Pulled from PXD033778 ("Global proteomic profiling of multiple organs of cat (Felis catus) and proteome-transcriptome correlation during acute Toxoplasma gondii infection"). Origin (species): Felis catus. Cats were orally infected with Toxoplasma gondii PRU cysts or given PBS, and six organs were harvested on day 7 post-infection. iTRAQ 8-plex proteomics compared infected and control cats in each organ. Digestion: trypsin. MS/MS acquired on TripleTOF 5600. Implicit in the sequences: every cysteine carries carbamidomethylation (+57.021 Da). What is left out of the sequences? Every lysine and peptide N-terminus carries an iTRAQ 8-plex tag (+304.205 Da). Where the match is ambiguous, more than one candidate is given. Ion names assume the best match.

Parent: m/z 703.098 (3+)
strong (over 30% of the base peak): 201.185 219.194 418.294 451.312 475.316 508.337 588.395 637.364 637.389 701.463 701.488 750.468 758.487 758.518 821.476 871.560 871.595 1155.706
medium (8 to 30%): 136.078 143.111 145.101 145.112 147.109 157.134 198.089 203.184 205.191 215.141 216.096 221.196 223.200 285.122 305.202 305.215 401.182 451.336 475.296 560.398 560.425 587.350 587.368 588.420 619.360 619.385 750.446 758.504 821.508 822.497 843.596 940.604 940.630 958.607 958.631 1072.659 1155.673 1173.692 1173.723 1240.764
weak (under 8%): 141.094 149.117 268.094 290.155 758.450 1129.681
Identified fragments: {"y1": 451.312, "y2": 508.337, "y3": 637.389, "y4": 750.468, "y5": 821.508, "b1": 418.294, "b2": 475.316, "b3": 588.395, "b4": 701.488, "b5": 758.504, "b6": 871.595, "b7": 958.631, "b8": 1072.659, "b9": 1173.723, "y3-H2O": 619.360, "b7-H2O": 940.604, "b9-H2O": 1155.706, "a3": 560.398, "a6": 843.596, "internal-NT-H2O": 198.089, "internal-TI": 215.141, "internal-NT": 216.096}
What it could be:
  LGLLGLSNTIALEGK [high]
Mods: only the fixed ones
Molecular formula: C81[13C]14H167N23[15N]2O27
Calculated monoisotopic mass: 2106.2874 Da
Cleavages seen: 14 of 14
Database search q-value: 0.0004
Protein's organism: Felis catus
Precursor neutral mass: 2106.272 Da
Order not shown by the fragments: none